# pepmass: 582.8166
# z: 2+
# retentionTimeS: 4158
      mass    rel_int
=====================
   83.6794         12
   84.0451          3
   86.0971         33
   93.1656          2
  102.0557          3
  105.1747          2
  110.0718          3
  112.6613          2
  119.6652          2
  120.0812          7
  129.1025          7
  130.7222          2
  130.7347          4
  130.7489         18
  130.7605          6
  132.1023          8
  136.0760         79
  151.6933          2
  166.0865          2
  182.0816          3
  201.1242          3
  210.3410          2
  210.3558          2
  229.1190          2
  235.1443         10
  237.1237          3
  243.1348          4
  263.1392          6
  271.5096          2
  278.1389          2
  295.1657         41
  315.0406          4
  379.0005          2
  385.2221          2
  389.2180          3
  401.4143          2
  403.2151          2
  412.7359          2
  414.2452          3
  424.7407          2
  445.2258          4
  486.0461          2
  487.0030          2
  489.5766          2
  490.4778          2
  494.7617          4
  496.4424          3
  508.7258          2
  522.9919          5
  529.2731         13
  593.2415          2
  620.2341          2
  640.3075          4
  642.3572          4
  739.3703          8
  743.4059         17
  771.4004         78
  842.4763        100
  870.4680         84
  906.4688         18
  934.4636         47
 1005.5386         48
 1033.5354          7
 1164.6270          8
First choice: REKDLEVYL
Probability correct: 0.99
Chemical formula: C52H85N13O17; Precursor error: +0.0 ppm; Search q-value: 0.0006; Organism: Homo sapiens; Measured neutral mass: 1163.619 Da; Order not shown by the fragments: R1-K3
Fragment annotation: 842.4763 [a7], 870.4680 [b7], 136.0760 [imm. Y], 771.4004 [b6], 1005.5386 [a8], 295.1657 [y2], 86.0971 [imm. L/I], 743.4059 [a6], 529.2731 [b4], 235.1443 [int(VY-CO)], 132.1023 [y1], 1164.6270 [parent], 1033.5354 [b8], 263.1392 [int(VY)], 243.1348 [int(LE)], 642.3572 [b5], 102.0557 [imm. E], 201.1242 [int(DL-CO)], 414.2452 [b3], 84.0451 [imm. E-H2O], 229.1190 [int(DL)]

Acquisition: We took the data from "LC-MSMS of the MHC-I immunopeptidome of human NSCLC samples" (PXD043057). The sample comes from Homo sapiens. Conditions of this sample: material: lung tumor tissue; clinical group: non-small cell lung carcinoma; extract: MHC class I immunoprecipitation (W6/32), eluted peptides. The analysis was done without digesting the sample with a protease. What were the spectra measured on? orbitrap.